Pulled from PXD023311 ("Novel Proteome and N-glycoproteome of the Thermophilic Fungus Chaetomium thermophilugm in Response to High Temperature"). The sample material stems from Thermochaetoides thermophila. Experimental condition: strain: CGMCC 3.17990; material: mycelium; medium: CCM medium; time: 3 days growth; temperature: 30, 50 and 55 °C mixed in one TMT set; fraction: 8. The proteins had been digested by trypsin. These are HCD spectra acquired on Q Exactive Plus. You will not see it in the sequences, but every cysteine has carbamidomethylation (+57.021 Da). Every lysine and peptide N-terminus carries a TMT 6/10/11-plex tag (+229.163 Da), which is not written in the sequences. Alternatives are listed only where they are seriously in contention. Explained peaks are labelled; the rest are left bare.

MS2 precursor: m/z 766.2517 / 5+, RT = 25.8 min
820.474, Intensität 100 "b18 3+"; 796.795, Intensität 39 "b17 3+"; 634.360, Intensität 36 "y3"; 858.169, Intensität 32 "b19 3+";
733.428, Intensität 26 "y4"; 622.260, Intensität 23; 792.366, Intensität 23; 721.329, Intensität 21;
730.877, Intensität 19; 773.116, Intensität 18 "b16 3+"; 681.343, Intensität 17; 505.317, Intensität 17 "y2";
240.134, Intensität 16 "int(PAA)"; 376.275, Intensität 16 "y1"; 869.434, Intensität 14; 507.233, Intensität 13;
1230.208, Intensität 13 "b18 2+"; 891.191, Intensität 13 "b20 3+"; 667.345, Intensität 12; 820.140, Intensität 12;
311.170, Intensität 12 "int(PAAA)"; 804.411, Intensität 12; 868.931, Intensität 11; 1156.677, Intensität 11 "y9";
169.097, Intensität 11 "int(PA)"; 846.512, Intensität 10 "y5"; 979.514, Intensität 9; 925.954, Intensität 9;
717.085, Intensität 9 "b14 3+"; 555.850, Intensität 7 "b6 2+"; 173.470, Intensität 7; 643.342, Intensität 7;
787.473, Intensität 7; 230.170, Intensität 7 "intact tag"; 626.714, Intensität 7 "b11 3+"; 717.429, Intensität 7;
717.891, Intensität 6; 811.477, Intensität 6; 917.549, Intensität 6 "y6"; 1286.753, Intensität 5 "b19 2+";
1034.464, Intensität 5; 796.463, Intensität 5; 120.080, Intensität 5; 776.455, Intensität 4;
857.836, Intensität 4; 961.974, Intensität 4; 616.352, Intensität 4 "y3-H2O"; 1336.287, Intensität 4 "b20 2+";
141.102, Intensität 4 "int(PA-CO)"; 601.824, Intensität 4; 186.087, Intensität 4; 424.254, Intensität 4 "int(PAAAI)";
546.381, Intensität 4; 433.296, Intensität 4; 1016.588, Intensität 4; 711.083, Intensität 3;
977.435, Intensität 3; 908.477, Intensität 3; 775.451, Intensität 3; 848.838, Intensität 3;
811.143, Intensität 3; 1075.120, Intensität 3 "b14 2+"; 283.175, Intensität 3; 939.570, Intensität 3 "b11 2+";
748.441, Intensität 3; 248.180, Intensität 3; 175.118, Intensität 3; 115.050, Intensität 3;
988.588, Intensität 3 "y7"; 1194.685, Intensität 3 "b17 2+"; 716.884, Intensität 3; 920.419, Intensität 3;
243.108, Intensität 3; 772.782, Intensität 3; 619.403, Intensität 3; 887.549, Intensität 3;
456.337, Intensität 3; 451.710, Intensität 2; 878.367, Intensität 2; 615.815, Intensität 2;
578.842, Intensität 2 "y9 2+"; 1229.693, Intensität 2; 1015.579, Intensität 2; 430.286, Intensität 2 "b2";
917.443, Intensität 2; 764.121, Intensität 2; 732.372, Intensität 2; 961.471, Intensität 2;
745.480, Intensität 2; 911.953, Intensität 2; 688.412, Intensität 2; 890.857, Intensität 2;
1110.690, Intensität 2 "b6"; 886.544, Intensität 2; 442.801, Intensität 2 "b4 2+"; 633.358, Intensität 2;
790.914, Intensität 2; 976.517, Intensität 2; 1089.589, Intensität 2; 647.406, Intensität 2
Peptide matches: {"TVPKPEPPKSEPSSPAAAIVPAAALVEEK": "confident, 99%"}
Formula: C163[13C]16H296N36[15N]4O50
Theoretical neutral mass: 3826.2267 Da
Intensity explained: 54%
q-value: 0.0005
Source protein: MICOS complex subunit MIC60 (CTHT_0073820, G0SHY5)
Position in protein: 258-286
Residues the ladder does not order: T1-V2, P3-K4, P5-E6, P7-E11, P12-S14, P15-A16, P21-A22